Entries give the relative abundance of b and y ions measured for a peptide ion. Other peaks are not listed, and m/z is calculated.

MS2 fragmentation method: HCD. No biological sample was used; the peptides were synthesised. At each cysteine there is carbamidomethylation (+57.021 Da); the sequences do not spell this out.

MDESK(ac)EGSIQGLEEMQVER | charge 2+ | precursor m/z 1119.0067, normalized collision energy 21
BEGIN PEAKS
(175.119,14) y1
(304.162,31) y2
(403.230,25) y3
(531.289,15) y4
(633.255,14) b5
(662.329,13) y5
(762.297,30) b6
(791.372,26) y6
(887.936,12) y15 2+
(920.414,46) y7
(931.452,14) y16 2+
(1019.435,25) b9
(1090.520,100) y9
(1147.494,42) b10
(1218.578,80) y10
(1418.694,19) y12
(1475.716,55) y13
(1604.758,28) y14
END PEAKS

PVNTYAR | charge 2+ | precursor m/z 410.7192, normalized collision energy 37
BEGIN PEAKS
(175.119,66) y1
(197.128,18) b2
(246.156,13) y2
(311.171,4) b3
(409.219,17) y3
(510.267,22) y4
(624.310,100) y5
(723.378,64) y6
END PEAKS

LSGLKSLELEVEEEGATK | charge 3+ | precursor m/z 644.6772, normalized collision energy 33
BEGIN PEAKS
(147.113,9) y1
(201.123,38) b2
(248.160,26) y2
(258.145,7) b3
(319.198,9) y3
(371.229,8) b4
(376.219,41) y4
(414.745,4) b8 2+
(431.711,6) y8 2+
(471.287,2) b9 2+
(499.324,9) b5
(505.262,33) y5
(535.808,6) b10 2+
(586.356,9) b6
(617.296,2) y11 2+
(634.304,59) y6
(699.440,10) b7
(763.347,100) y7
(781.401,5) y14 2+
(828.483,74) b8
(862.415,75) y8
(866.454,4) y16 2+
(909.970,9) y17 2+
(941.567,33) b9
(991.458,26) y9
(1070.609,32) b10
(1104.542,8) y10
(1169.678,2) b11
(1233.584,3) y11
(1346.669,2) y12
(1433.701,4) y13
END PEAKS

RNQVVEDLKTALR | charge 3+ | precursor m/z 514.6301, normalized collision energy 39
BEGIN PEAKS
(175.119,29) y1
(200.109,10) b3 2+
(249.643,8) b4 2+
(271.151,6) b2
(288.203,5) y2
(294.695,13) y5 2+
(299.177,3) b5 2+
(351.237,9) y6 2+
(359.240,20) y3
(399.210,47) b3
(408.751,3) y7 2+
(460.288,100) y4
(498.278,35) b4
(588.383,33) y5
(597.347,14) b5
(701.467,8) y6
(726.389,7) b6
(816.494,8) y7
(841.416,50) b7
(945.536,8) y8
(954.500,4) b8
(1044.605,3) y9
END PEAKS

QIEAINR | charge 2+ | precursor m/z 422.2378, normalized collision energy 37
BEGIN PEAKS
(175.119,71) y1
(289.162,34) y2
(402.246,29) y3
(473.283,55) y4
(602.326,100) y5
(715.410,13) y6
END PEAKS

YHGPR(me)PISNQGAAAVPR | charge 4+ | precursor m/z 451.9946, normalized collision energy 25
BEGIN PEAKS
(175.119,5) y1
(186.124,1) y3 2+
(257.161,7) y5 2+
(272.172,30) y2
(292.679,1) y6 2+
(301.130,19) b2
(346.182,5) b9 3+
(358.151,3) b3
(371.240,27) y3
(388.868,9) b10 3+
(407.876,15) b11 3+
(418.232,11) b7 2+
(431.555,2) b12 3+
(442.277,63) y4
(461.748,8) b8 2+
(483.276,4) y14 3+
(513.314,100) y5
(518.770,44) b9 2+
(582.799,16) b10 2+
(584.352,20) y6
(611.310,87) b11 2+
(625.320,2) b5
(641.373,16) y7
(646.828,35) b12 2+
(682.347,10) b13 2+
(717.865,3) b14 2+
(835.457,2) b7
(922.489,3) b8
(1036.532,2) b9
END PEAKS

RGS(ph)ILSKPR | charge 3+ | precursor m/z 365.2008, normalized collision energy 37
BEGIN PEAKS
(175.119,35) y1
(214.130,32) b2
(244.153,1) y4 2+
(272.172,67) y2
(381.128,3) b3
(400.267,15) y3
(487.299,100) y4
(600.383,13) y5
END PEAKS

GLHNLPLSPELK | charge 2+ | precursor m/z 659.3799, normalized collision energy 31
BEGIN PEAKS
(147.113,17) y1
(171.113,1) b2
(260.197,28) y2
(308.172,41) b3
(389.239,2) y3
(422.215,41) b4
(465.264,2) b9 2+
(486.292,44) y4
(529.785,3) b10 2+
(535.299,51) b5
(573.324,18) y5
(574.327,58) y10 2+
(630.869,5) y11 2+
(632.352,2) b6
(686.408,4) y6
(745.436,5) b7
(783.461,100) y7
(832.468,10) b8
(896.545,28) y8
(1010.588,34) y9
(1058.563,11) b10
(1147.647,2) y10
(1171.647,4) b11
END PEAKS

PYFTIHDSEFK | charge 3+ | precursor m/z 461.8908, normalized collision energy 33
BEGIN PEAKS
(147.113,68) y1
(261.123,56) b2
(294.181,100) y2
(380.195,9) b6 2+
(381.674,66) y6 2+
(408.192,19) b3
(423.224,5) y3
(437.708,13) b7 2+
(438.217,26) y7 2+
(481.224,10) b8 2+
(488.740,28) y8 2+
(509.239,22) b4
(510.256,43) y4
(545.746,8) b9 2+
(562.275,41) y9 2+
(622.324,3) b5
(625.283,68) y5
(643.806,19) y10 2+
(759.382,2) b6
(762.342,89) y6
(874.409,2) b7
(875.426,30) y7
(961.441,1) b8
(976.473,43) y8
(1090.484,3) b9
(1123.542,7) y9
END PEAKS

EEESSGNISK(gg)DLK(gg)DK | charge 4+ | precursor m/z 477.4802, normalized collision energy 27
BEGIN PEAKS
(147.113,8) y1
(259.092,8) b2
(262.140,26) y2
(309.184,2) y4 2+
(354.524,2) y7 3+
(366.698,2) y5 2+
(388.135,2) b3
(392.219,2) y8 3+
(449.241,2) y10 3+
(475.167,4) b4
(478.251,8) y11 3+
(487.767,22) y6 2+
(504.278,34) y3
(507.262,3) y12 3+
(531.283,100) y7 2+
(562.199,3) b5
(587.825,29) y8 2+
(617.362,16) y4
(619.221,5) b6
(644.846,14) y9 2+
(673.357,17) y10 2+
(716.873,6) y11 2+
(732.389,40) y5
(733.263,13) b7
(760.389,3) y12 2+
(974.527,4) y6
(1061.559,10) y7
END PEAKS

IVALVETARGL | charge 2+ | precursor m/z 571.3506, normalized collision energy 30
BEGIN PEAKS
(132.102,6) y1
(189.123,2) y2
(213.160,59) b2
(284.197,62) b3
(345.224,3) y3
(373.214,2) y7 2+
(397.281,16) b4
(416.262,8) y4
(429.756,2) y8 2+
(465.274,2) y9 2+
(496.349,3) b5
(517.309,19) y5
(646.352,58) y6
(745.420,70) y7
(858.504,33) y8
(929.541,100) y9
(1010.599,1) b10
(1028.610,10) y10
END PEAKS

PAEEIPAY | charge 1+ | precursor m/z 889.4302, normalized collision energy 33
BEGIN PEAKS
(169.097,22) b2
(253.118,2) y2
(298.140,24) b3
(350.171,17) y3
(427.182,100) b4
(463.255,2) y4
(540.266,17) b5
(637.319,1) b6
END PEAKS